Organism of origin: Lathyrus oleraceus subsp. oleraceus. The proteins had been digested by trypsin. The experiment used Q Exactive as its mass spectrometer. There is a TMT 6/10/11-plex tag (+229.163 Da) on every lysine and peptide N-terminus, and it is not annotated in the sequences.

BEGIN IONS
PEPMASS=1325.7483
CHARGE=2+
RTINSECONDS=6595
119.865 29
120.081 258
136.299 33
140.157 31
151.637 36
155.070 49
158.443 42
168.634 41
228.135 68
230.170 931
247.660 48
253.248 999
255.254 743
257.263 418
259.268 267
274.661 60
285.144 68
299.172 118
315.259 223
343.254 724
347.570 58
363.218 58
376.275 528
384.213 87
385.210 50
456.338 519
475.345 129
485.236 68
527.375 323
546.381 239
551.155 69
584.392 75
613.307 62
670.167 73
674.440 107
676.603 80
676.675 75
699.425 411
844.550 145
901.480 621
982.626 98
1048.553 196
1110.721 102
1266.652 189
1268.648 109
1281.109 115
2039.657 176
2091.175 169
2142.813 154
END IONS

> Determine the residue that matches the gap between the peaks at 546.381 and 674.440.
Here the gap is 128.059, a match for glutamine (Q) with its residue mass of 128.059.

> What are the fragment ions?
y1 +K = 376.275 | y2 +V = 475.345 | y3 +A = 546.381 | y4 +Q = 674.440 | y6 +AV = 844.550 | b1 +L = 343.254 | b2 +I = 456.338 | b3 +A = 527.375 | b4 +G = 584.392 | b5 +D = 699.425 | b7 +SD = 901.480 | b8 +F = 1048.553 | b10 +FA = 1266.652 | a1 = 315.259 | int. NL = 228.135 | int. ANL = 299.172 | int. VVDA = 385.210 | F immonium = 120.081 | whole tag = 230.170

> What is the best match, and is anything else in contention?
1) LIAGDSDFFANLVVDAVQAVK (0.99)

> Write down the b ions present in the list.
b1, b2, b3, b4, b5, b7, b8 and b10.

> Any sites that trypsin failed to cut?
No missed sites.

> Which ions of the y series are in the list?
y1, y2, y3, y4 and y6.